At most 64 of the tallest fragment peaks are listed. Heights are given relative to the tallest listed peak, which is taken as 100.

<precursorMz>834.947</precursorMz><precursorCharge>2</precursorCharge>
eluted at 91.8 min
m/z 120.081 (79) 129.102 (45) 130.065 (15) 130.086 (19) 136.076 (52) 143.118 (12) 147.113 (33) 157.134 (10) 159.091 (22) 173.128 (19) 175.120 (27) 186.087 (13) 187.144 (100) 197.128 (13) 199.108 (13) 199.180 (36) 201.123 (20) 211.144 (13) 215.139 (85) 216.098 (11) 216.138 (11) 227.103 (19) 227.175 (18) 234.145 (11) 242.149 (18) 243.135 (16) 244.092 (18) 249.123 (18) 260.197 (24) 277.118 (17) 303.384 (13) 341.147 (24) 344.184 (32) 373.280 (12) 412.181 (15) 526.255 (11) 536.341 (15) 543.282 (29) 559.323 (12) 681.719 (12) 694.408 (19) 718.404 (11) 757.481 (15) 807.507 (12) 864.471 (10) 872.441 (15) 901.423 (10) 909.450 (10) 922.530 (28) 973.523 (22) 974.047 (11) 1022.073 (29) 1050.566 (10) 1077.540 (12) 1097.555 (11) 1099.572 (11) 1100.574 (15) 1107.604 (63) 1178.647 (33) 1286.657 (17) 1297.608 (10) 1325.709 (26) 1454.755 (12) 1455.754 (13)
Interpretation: TLEFAGQDLSAYLLK
Reliability: very high, 99%
Molecular formula: C77H121N17O24 | Intensity explained: 65% | Cleavages seen: 12 of 14 | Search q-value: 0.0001 | Source protein: Actin-like protein 8 (ACTL8, Q9H568) | Residues: 172-186 | Species: Homo sapiens
Interpreted peaks:
mz,ion
147.113,y1
260.197,y2
373.280,y3
536.341,y4
694.408,y6
807.507,y7
922.530,y8
1050.566,y9
1107.604,y10
1178.647,y11
1325.709,y12
1454.755,y13
215.139,b2
344.184,b3
129.102,y1-H2O
130.086,y1-NH3
197.128,b2-H2O
187.144,a2
173.128,int. LS-CO
186.087,int. GQ
199.180,int. LL-CO
201.123,int. LS
216.098,int. QD-CO
227.175,int. LL
243.135,int. LE
244.092,int. QD
249.123,int. EF-CO
277.118,int. EF
120.081,immonium F
136.076,immonium Y
1455.754,y13 iso1

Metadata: The biological source of the sample is Homo sapiens. Experimental condition: material: cells; extract: anti-Flag immunoprecipitation. The sample was digested using trypsin. The fragmentation method was HCD, and the measurements were made on Q Exactive HF.